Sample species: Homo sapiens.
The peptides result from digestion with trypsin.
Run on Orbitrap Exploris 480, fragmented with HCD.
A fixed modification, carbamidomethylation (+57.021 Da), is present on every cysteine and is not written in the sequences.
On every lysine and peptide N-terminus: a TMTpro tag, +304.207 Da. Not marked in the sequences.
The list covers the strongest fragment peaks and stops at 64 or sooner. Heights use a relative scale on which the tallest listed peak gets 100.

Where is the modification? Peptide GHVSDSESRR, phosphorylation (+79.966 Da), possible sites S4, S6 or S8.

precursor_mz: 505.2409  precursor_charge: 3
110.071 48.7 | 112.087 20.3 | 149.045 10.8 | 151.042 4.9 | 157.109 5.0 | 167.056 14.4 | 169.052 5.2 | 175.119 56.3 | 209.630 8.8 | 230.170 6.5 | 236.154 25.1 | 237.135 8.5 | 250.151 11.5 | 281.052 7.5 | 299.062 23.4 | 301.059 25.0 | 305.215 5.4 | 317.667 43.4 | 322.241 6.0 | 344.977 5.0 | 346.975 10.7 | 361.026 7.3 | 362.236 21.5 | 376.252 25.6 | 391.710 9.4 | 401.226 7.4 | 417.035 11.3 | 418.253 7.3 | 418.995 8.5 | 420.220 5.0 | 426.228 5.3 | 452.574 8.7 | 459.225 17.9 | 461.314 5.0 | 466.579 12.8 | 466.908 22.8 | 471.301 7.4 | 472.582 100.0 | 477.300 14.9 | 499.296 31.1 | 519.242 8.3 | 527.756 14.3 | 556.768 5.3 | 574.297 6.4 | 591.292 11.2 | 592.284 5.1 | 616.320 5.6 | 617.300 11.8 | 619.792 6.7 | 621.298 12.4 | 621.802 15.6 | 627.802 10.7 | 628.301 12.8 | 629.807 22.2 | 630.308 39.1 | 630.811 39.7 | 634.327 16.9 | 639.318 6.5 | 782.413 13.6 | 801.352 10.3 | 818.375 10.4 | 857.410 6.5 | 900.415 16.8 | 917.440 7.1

For y5^2 at 317.667 and y5 at 634.327, S4 gives a match and placement on S6 gives none. y3^2 at 209.630, y5^2 at 317.667 and y5 at 634.327 can be matched with the modification on S4, but not with it on S8. It sits on S4: GHVS[+79.9663]DSESRR.

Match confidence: high
Annotated peaks: {"parent-H3PO4^3": 472.58, "y1": 175.12, "imm. H": 110.07, "y5^2": 317.67, "b2": 499.30, "b1": 362.24, "imm. R-NH3": 112.09, "y8-H3PO4^2": 459.23, "y5": 634.33, "y9-H3PO4^2": 527.76, "b5-H3PO4": 782.41, "y5-NH3": 617.30, "b2^2": 250.15, "y7-H3PO4": 818.38, "b5-H3PO4^2": 391.71, "y3^2": 209.63, "internal-HV": 237.14, "a2": 471.30, "y3-NH3": 401.23, "y3": 418.25, "y8-H3PO4": 917.44, "y5-H2O": 616.32, "whole tag": 305.22, "y1-H2O": 157.11}